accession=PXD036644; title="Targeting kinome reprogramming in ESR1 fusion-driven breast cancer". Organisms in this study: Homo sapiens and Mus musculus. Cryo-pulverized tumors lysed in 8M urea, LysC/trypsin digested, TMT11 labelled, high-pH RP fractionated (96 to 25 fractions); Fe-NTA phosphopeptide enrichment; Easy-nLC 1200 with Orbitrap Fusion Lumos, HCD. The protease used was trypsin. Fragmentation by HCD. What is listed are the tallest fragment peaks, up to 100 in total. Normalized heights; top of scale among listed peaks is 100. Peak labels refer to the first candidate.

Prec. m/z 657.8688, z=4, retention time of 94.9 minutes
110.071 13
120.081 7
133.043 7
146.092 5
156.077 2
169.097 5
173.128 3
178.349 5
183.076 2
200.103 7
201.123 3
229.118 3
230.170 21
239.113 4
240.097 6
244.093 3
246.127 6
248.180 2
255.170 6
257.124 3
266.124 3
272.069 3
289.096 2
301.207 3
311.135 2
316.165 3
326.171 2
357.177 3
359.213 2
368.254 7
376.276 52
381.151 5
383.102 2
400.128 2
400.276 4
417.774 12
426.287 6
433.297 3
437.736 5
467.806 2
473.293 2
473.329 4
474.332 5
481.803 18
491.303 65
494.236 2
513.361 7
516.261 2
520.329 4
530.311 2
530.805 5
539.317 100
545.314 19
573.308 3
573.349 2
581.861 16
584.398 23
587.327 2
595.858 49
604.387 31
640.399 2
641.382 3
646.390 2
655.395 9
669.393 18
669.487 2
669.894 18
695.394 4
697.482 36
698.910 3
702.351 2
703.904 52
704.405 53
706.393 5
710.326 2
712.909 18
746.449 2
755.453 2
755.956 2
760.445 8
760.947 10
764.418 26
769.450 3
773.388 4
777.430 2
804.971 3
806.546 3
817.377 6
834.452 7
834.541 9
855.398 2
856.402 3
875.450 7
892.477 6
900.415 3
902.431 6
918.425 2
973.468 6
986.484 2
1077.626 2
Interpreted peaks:
y1 +K(tmt): 376.276
y2 +D: 491.303
y3 +I: 604.387
y4 +C(cam): 764.418
y5 +Q: 892.477
b1 +(tmt)-A: 301.207
b2 +V: 400.276
b3 +L: 513.361
b4 +A: 584.398
b5 +L: 697.482
b6 +H: 834.541
b6++: 417.774
b7++ +Q: 481.803
b8 +D: 1077.626
b8++: 539.317
b9++ +L: 595.858
b10++ +F: 669.393
b11++ +S: 712.909
b12++ +L: 769.450
b13++ +A: 804.971
y2-H2O: 473.293
y5-NH3: 875.450
y5-H2O++: 437.736
b8-H2O++: 530.311
b8-NH3++: 530.805
b11-H2O++: 703.904
b12-H2O++: 760.445
a5: 669.487
a6: 806.546
int SL-CO: 173.128
int AQ: 200.103
int SL: 201.123
int DL: 229.118
int QD: 244.093
int QQ: 257.124
int HQ: 266.124
int QC(cam): 289.096
int QDL: 357.177
int HQD: 381.151
int LHQD: 494.236
imm(H): 110.071
imm(F): 120.081
imm(C(cam)): 133.043
intact tag: 230.170
b10++ M+1: 669.894
b11-H2O++ M+1: 704.405
b12-H2O++ M+1: 760.947
Proposed peptides:
1. (tmt)-AVLALHQDLFSLAQQC(cam)IDK(tmt) 0.99
PTMs: a TMT 6/10/11-plex tag on the N-terminus, carbamidomethylation on C16 and a TMT 6/10/11-plex tag on K19
Molecular formula: C112[13C]8H196N28[15N]2O33S
Theoretical neutral mass: 2627.4511 Da
Mass error: -1.9 ppm
Explained intensity: 77%
Neutral mass: 2627.446 Da
Order not fixed by the main ion series: none